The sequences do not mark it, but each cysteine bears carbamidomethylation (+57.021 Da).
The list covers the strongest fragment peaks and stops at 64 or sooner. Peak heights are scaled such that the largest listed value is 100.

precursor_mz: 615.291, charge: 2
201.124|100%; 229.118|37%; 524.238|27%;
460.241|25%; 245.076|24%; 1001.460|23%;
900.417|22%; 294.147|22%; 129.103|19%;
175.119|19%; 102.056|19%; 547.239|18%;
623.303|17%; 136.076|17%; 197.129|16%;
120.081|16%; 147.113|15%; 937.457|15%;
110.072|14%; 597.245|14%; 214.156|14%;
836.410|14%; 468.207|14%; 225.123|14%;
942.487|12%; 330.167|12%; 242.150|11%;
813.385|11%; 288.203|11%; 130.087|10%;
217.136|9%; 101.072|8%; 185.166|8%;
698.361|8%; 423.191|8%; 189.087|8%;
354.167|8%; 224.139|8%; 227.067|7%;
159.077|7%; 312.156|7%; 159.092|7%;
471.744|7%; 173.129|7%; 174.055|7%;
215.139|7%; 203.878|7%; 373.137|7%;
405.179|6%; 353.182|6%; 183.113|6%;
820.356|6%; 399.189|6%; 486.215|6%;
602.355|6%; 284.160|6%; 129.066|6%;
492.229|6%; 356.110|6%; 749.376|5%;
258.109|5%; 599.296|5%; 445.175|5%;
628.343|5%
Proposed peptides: {"DLTSW(+3.99)VTEM(+15.99)K": "90%"}
Modified residues: oxidation to kynurenine on W5 and oxidation on M9
Chemical formula: C52H84N12O20S
Calculated monoisotopic mass: 1228.5646 Da
Share of listed intensity explained: 56%
Measured neutral mass: 1228.567 Da
Ions assigned:
| m/z | ion |
|---|---|
| 147.113 | y1 +K |
| 294.147 | y2 +M(+15.99) |
| 423.191 | y3 +E |
| 524.238 | y4 +T |
| 623.303 | y5 +V |
| 312.156 | y5++ |
| 813.385 | y6 +W(+3.99) |
| 900.417 | y7 +S |
| 1001.460 | y8 +T |
| 229.118 | b2 +DL |
| 330.167 | b3 +T |
| 129.103 | y1-H2O |
| 130.087 | y1-NH3 |
| 405.179 | y3-H2O |
| 460.241 | y4-CH4SO |
| 836.410 | y7-CH4SO |
| 937.457 | y8-CH4SO |
| 492.229 | y8-H2O++ |
| 399.189 | b4-H2O |
| 201.124 | a2 |
| 189.087 | internal TS |
| 197.129 | internal LT-H2O |
| 215.139 | internal LT |
| 102.056 | E immonium |
| 159.092 | W immonium |

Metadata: Origin (species): Homo sapiens. Experimental condition: run type: pooled QC; method: Q Exactive HF-X, label-free data-dependent acquisition, unfractionated. Protease: trypsin. Peptide fragmentation: HCD.